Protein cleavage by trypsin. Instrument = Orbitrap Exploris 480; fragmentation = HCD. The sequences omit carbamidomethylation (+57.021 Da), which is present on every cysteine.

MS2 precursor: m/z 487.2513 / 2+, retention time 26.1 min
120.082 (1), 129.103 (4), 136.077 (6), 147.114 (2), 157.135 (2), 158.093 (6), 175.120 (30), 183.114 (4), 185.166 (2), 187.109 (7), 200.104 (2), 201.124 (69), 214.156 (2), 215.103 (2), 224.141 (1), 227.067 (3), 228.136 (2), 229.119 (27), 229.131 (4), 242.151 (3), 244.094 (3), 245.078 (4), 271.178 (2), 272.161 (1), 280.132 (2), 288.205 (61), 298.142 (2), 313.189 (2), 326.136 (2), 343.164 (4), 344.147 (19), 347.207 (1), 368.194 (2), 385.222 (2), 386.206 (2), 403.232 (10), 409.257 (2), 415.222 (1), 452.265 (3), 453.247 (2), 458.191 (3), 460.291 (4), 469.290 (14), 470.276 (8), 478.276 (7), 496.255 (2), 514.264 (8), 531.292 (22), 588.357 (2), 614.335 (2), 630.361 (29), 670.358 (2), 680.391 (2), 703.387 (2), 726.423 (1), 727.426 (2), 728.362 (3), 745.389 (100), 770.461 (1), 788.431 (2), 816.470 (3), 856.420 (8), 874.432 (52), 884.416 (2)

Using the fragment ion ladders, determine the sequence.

Converting the precursor at m/z 487.2513 (2+) to neutral mass gives 972.488 Da.

With water plus a proton (19.018) as the starting point, the y ladder from the C-terminus reads:
y1 175.120: +156.102 = R
y2 288.205: +113.085 = L/I
y3 403.232: +115.027 = D
y4 531.292: +128.060 = Q
y5 630.361: +99.069 = V
y6 745.389: +115.028 = D
y7 874.432: +129.043 = E
Spacing between the final y ion and MH+: 99.06 = V

b series from the N-terminal end, starting value H+ (1.007):
b2 229.119: +228.112 = possibly D + L/I, or E + V, or M + P
b3 344.147: +115.028 = D

The sequence assigned to this spectrum is VEDVQDLR, and its computed mass is 972.488 Da. Note that the steps do not separate L from I.

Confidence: 0.99
Fragment ions:
175.120 → y1+
288.205 → y2+
403.232 → y3+
531.292 → y4+
630.361 → y5+
745.389 → y6+
874.432 → y7+
229.119 → b2+
344.147 → b3+
158.093 → y1-NH3+
271.178 → y2-NH3+
385.222 → y3-H2O+
386.206 → y3-NH3+
514.264 → y4-NH3+
728.362 → y6-NH3+
856.420 → y7-H2O+
326.136 → b3-H2O+
201.124 → a2+
187.109 → DV-CO internal
215.103 → DV internal
227.067 → ED-H2O internal
228.136 → VQ internal
244.094 → QD internal
245.078 → ED internal
343.164 → DVQ internal
458.191 → DVQD internal